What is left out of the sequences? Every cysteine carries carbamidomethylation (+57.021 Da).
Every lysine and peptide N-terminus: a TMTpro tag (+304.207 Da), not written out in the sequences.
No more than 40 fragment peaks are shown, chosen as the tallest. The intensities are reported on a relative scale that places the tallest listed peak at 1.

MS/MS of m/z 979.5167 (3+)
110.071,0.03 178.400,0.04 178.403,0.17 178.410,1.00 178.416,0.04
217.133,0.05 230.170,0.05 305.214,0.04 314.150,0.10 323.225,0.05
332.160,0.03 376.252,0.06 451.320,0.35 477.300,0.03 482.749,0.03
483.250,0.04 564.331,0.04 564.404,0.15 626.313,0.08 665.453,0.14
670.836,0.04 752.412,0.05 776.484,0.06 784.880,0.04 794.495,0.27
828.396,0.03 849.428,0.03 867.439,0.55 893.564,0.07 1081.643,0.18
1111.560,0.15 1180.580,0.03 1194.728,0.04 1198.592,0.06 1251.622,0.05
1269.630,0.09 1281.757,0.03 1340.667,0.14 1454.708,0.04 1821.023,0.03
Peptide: ATSSTDPFSAANNSSITSVETLK
Probability correct: 99%
Elemental formula: C113[13C]14H208N28[15N]4O46 | Calculated mass: 2935.5272 Da | Precursor mass error: +0.4 ppm | Protein match: Epidermal growth factor receptor substrate 15 (EPS15, P42566) | Peptide ends: one end was not made by the enzyme
What each peak is: 867.439: b6, 451.320: y1, 794.495: y4, 1081.643: y7, 1111.560: b8, 564.404: y2, 1340.667: b11, 665.453: y3, 314.150: int. PFS-H2O, 1269.630: b10, 893.564: y5, 1198.592: b9, 776.484: y4-H2O, 376.252: b1, 752.412: b5, 1251.622: b10-H2O, 305.214: tag ion, 1194.728: y8, 1454.708: b12, 564.331: b3, 1281.757: y9, 1180.580: b9-H2O, 332.160: int. PFS, 477.300: b2, 849.428: b6-H2O

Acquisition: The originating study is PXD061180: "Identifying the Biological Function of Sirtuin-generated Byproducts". Sample: Homo sapiens. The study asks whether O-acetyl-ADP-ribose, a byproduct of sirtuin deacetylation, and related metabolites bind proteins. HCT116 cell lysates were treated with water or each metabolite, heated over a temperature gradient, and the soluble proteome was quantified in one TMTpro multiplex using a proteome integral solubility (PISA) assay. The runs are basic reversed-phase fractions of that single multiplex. Recorded for this sample: strain: HCT116; material: cell lysate; extract: soluble fraction after 48-58 °C heat gradient; multiplexed treatments: water control, O-acetyl-ADP-ribose, ADP-ribose, nicotinamide, NAD, AMP (1 mM each). Enzyme used for proteolysis: trypsin. Fragmentation: HCD; instrument: Orbitrap Fusion Lumos.